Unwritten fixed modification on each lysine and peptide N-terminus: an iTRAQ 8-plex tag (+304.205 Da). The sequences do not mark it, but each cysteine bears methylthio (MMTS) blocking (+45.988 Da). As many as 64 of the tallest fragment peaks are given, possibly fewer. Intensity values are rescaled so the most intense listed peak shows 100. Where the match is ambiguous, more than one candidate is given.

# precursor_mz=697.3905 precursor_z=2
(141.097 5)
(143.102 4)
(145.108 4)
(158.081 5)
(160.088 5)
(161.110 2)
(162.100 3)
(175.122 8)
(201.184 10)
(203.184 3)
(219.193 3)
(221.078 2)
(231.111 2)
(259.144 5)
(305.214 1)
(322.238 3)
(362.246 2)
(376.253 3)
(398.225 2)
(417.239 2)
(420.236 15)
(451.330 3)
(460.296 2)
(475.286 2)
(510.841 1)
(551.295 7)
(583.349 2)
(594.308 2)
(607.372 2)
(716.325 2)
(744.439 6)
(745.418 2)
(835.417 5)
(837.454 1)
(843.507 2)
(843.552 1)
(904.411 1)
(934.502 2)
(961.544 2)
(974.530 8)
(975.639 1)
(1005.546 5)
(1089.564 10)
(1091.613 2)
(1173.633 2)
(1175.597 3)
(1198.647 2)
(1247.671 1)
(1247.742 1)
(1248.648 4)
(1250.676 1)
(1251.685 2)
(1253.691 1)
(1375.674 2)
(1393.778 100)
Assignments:
175.122 → y1+ +R
460.296 → y4+ +AIT
744.439 → y7+ +GQV
843.507 → y8+ +V
974.530 → y9+ +M
420.236 → b1+ +D
835.417 → b5+
934.502 → b6+ +V
1005.546 → b7+ +A
259.144 → y2-NH3+
1393.778 → precursor+
305.214 → whole tag
Proposed peptide: DMVGQVAITR - 99%
Calculated mass: 1392.7702 Da
Mass error: -2.7 ppm
Share of listed intensity explained: 58%
Backbone bonds with an ion: 7 of 9
Protein: 2-oxoglutarate dehydrogenase complex component E1 (OGDH, Q02218)
Position in protein: 920-929
Observed mass: 1392.766 Da

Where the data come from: Organism of origin: Homo sapiens. Experimental condition: strain: Calu-3; material: cells. Protease for the digest: trypsin. Instrument | TripleTOF 5600.